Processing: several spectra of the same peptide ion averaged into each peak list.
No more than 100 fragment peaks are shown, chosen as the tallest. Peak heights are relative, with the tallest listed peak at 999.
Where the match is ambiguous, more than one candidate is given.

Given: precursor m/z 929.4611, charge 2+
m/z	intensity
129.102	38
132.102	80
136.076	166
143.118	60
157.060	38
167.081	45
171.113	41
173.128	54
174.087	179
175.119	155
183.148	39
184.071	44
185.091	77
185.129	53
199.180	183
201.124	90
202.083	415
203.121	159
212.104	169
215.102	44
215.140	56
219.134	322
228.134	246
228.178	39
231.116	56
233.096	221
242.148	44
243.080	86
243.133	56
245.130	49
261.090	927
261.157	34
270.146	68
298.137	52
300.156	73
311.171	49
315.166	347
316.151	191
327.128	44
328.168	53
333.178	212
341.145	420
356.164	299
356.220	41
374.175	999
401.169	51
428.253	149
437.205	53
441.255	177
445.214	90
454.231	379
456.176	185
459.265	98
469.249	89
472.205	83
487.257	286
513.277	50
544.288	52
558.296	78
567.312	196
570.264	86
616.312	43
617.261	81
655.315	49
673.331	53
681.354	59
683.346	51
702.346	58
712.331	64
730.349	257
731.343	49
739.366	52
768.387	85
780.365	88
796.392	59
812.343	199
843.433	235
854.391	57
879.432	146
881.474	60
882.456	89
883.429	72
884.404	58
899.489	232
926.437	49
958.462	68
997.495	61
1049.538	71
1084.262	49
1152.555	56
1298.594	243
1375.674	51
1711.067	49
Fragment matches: 132.102 (y1+) | 143.118 (int. GI-CO) | 171.113 (int. GI) | 174.087 (int. NS-CO) | 184.071 (int. NS-H2O) | 185.129 (int. IA) | 201.124 (y2-H2O+) | 202.083 (int. NS) | 215.140 (int. EL-CO) | 219.134 (y2+) | 228.134 (int. LN) | 233.096 (a2+) | 243.080 (b2-H2O+) | 243.133 (int. EL) | 245.130 (int. ML) | 261.090 (b2+) | 300.156 (int. IAD) | 315.166 (y3-H2O+) | 316.151 (y3-NH3+) | 333.178 (y3+) | 356.164 (b3-H2O+) | 356.220 (int. ELL) | 374.175 (b3+) | 401.169 (int. DGID) | 428.253 (y4-H2O+) | 459.265 (a4+) | 469.249 (b4-H2O+) | 487.257 (b4+) | 558.296 (b5+) | 655.315 (b6-H2O+) | 673.331 (b6+) | 702.346 (a7+) | 712.331 (b7-H2O+) | 730.349 (b7+) | 731.343 (b7+ isotope) | 843.433 (b8+) | 882.456 (y8-H2O+) | 883.429 (y8-NH3+) | 958.462 (b9+) | 997.495 (y9-H2O+)
First choice: EMLIADGIDPN[Deamidated]ELLNSL
Confidence: good, 95%
Modifications: deamidation on N11; Monoisotopic mass: 1856.9077 Da; Explained intensity: 57%; Bond coverage: 11 of 16; Protein match: DNA-binding protein H-NS (hns, P0ACF8); Taxon: Escherichia coli

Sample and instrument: The analysed material came from Escherichia coli. Fragmentation type: HCD.